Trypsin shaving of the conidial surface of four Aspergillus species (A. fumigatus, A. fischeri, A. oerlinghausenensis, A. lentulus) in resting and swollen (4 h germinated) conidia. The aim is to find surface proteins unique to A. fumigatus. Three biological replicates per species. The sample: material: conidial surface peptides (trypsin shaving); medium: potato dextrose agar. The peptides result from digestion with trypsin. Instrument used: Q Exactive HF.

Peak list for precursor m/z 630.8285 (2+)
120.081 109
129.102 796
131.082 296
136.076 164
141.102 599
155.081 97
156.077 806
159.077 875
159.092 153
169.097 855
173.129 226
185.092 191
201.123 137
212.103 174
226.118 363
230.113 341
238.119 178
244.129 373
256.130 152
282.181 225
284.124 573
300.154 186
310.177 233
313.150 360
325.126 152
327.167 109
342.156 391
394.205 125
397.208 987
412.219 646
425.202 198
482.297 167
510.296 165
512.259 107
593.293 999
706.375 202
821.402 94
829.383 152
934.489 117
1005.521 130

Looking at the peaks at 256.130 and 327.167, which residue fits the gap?
The residue matching the gap of 71.037 is alanine (A), residue mass 71.037.

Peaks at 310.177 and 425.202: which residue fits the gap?
For a gap of 115.025, the match is aspartate (D), with residue mass 115.027.

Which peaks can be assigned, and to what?
y2 = 310.177; y3 = 425.202; y5 = 593.293; y6 = 706.375; y7 = 821.402; y8 = 934.489; y9 = 1005.521; b2 = 159.077; b3 = 256.130; b4 = 327.167; b3-18 = 238.119; a2 = 131.082; int(PAL) = 282.181; int(PAD) = 284.124; int(ALD) = 300.154; int(PALD) = 397.208; int(PADK) = 412.219; int(PALDI) = 510.296; immonium Y = 136.076

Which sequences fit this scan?
ASPALDIPADKY
Estimated confidence: 99%

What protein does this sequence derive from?
malate dehydrogenase (ALT_0830, A0AAN4T778, Aspergillus lentulus), residues 191 to 202 (shared; other genes: 3).

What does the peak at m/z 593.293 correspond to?
Assignment for m/z 593.293: y5, i.e. the last 5 residues (PADKY), charge 1+.

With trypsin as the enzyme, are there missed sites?
n = 1; after K11.

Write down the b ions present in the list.
b2, b3 and b4.